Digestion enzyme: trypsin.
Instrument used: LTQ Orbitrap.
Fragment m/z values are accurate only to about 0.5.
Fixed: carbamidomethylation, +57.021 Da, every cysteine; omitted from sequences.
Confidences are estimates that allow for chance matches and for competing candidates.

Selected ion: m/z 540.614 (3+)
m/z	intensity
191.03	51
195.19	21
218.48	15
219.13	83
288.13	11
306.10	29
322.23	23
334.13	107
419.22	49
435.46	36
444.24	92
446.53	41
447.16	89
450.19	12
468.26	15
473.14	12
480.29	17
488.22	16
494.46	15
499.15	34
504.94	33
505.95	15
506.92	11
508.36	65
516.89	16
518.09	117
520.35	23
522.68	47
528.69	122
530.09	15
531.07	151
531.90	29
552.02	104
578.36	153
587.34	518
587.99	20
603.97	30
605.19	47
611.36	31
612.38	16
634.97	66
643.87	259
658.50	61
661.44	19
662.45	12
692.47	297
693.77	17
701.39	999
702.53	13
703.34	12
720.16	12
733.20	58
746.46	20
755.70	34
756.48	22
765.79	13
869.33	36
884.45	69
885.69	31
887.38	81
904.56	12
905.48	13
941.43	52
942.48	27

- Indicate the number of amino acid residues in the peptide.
  It has 16 residues.

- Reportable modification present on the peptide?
  Nope.

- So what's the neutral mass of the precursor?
  Neutral mass: 1618.820 Da; formula: (m/z − 1.00728) × 3.

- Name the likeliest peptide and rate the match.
  AFDLASKPEGTGTPTK
Chance of being right: 99%

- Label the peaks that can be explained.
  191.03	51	a2
195.19	21	none
218.48	15	none
219.13	83	b2
288.13	11	none
306.10	29	a3
322.23	23	none
334.13	107	b3
419.22	49	a4
435.46	36	none
444.24	92	y9^2+
446.53	41	none
447.16	89	b4
450.19	12	none
468.26	15	none
473.14	12	none
480.29	17	none
488.22	16	none
494.46	15	none
499.15	34	none
504.94	33	none
505.95	15	none
506.92	11	none
508.36	65	y10^2+
516.89	16	none
518.09	117	b5
520.35	23	none
522.68	47	none
528.69	122	none
530.09	15	none
531.07	151	none
531.90	29	none
552.02	104	y11^2+
578.36	153	y12-H2O^2+
587.34	518	y12^2+
587.99	20	none
603.97	30	none
605.19	47	b6
611.36	31	none
612.38	16	none
634.97	66	none
643.87	259	y13^2+
658.50	61	none
661.44	19	none
662.45	12	none
692.47	297	y14-H2O^2+
693.77	17	none
701.39	999	y14^2+
702.53	13	none
703.34	12	none
720.16	12	none
733.20	58	b7
746.46	20	none
755.70	34	none
756.48	22	none
765.79	13	none
869.33	36	y9-H2O
884.45	69	none
885.69	31	none
887.38	81	y9
904.56	12	none
905.48	13	none
941.43	52	b9-H2O
942.48	27	b9-H2O 13C

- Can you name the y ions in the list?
  y9, y10, y11, y12, y13 and y14.

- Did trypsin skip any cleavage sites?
  None present.

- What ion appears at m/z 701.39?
  You are looking at y14^2+ at m/z 701.39, which corresponds to the last 14 residues (DLASKPEGTGTPTK), charge 2+.

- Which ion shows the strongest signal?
  The ion observed at m/z 701.39 is y14^2+. It represents the last 14 residues (DLASKPEGTGTPTK), charge 2+.